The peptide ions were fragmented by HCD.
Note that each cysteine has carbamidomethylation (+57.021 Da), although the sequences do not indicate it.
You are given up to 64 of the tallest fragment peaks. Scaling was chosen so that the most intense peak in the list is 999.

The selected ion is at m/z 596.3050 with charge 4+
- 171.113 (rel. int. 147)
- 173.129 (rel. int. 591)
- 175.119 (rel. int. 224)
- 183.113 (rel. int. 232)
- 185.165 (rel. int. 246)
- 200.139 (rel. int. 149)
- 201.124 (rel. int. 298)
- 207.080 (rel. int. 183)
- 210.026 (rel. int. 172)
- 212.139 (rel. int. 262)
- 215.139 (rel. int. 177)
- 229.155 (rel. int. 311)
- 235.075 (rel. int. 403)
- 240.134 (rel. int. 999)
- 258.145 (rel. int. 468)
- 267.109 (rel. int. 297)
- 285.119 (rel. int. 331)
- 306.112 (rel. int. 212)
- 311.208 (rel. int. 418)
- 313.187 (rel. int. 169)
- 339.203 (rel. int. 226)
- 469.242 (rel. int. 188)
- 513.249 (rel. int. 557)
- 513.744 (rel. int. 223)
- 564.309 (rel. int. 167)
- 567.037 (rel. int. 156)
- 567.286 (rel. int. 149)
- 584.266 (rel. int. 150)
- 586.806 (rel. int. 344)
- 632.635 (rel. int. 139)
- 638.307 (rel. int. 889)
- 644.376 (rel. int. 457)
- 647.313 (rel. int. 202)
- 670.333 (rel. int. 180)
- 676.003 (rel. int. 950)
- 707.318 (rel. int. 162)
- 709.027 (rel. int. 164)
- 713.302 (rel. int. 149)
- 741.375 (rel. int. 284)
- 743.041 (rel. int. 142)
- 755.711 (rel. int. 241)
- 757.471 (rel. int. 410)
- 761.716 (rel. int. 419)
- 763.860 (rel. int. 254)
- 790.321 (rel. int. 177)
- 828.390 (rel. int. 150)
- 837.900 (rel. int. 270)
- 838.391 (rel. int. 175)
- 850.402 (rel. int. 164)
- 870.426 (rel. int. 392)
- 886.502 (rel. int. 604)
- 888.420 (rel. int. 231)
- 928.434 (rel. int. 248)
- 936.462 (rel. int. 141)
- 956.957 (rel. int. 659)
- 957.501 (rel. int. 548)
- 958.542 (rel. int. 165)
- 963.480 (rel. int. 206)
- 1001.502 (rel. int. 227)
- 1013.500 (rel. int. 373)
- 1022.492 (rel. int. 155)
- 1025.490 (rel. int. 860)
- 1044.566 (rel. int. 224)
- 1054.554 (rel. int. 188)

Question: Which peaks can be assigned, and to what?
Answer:
m/z 285.119: y2 +EH
m/z 469.242: y4 +AI
m/z 584.266: y5 +D
m/z 713.302: y6 +E
m/z 928.434: y8 +SK
m/z 1025.490: y9 +P
m/z 513.249: y9^2
m/z 707.318: y12^2 +EQM
m/z 763.860: y13^2 +L
m/z 956.957: y17^2
m/z 638.307: y17^3
m/z 1013.500: y18^2 +I
m/z 676.003: y18^3
m/z 709.027: y19^3 +V
m/z 761.716: y21^3 +GT
m/z 258.145: b3 +VGT
m/z 743.041: b21^3
m/z 267.109: y2-H2O
m/z 240.134: b3-H2O
m/z 339.203: b4-H2O
m/z 171.113: IG internal
m/z 173.129: TV-CO internal
m/z 183.113: TV-H2O internal
m/z 201.124: TV internal
m/z 313.187: PSK internal

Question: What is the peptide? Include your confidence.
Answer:
  VGTVIGSNKLEQMPSKEDAIEH | 99%

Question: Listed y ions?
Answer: y2, y4, y5, y6, y8, y9, y12, y13, y17, y18, y19 and y21.

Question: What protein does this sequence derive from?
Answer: Poly [ADP-ribose] polymerase 1 (PARP1, P09874), residues 592 to 613.